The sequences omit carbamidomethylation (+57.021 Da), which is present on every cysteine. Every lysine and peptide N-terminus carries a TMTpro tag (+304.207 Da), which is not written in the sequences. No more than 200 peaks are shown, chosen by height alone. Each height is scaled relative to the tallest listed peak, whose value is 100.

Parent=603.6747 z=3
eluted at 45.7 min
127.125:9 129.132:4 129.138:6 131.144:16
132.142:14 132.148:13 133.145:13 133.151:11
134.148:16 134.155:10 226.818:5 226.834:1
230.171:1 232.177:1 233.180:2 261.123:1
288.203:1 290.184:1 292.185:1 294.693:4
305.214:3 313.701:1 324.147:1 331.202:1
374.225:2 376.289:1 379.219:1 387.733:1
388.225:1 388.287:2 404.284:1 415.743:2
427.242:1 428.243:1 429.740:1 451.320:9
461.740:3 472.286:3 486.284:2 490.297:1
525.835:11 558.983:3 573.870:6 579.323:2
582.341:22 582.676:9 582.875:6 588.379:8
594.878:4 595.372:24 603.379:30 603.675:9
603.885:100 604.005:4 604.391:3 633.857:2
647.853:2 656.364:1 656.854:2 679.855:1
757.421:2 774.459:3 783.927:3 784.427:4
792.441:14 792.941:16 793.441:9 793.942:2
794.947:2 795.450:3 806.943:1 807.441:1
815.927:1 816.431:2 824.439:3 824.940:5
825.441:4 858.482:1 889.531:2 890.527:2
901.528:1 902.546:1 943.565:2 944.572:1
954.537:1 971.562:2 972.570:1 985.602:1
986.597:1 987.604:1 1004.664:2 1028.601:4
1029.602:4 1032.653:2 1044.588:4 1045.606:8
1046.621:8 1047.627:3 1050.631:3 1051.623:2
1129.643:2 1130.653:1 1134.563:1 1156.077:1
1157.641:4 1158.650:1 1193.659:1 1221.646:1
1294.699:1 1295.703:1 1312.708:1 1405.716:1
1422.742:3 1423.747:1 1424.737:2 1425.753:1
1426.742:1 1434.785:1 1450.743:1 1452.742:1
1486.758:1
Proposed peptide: RAENM[Oxidation]LWHK (confidence 90%)
Mods: oxidation on M5
Theoretical neutral mass: 1808.0013 Da
Precursor error: +0.6 ppm
Matched intensity: 36%
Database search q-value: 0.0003
Precursor neutral mass: 1808.002 Da
Fragment annotation:
ion	m/z
tag reporter	127.125
tag reporter	129.132
tag reporter	129.138
tag reporter	131.144
tag reporter	132.142
tag reporter	132.148
tag reporter	133.145
tag reporter	133.151
tag reporter	134.148
tag reporter	134.155
y2++	294.693
tag ion	305.214
b3++	331.202
b4-H2O++	379.219
y3++	387.733
b4++	388.225
y1	451.320
b5++	461.740
p-CH4SO+++	582.341
p-CH4SO+++ M+1	582.676
y2	588.379
p+++	603.675
p+++ M+1	604.005
b8++	679.855
b4-H2O	757.421
y3	774.459
b5-CH4SO	858.482
b6-CH4SO	971.562
b6-CH4SO M+1	972.570
b7-CH4SO	1157.641
b7-CH4SO M+1	1158.650
b7	1221.646
b8-CH4SO	1294.699
b8-CH4SO M+1	1295.703

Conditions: Protease for the digest: trypsin. Acquisition instrument: Orbitrap Fusion Lumos.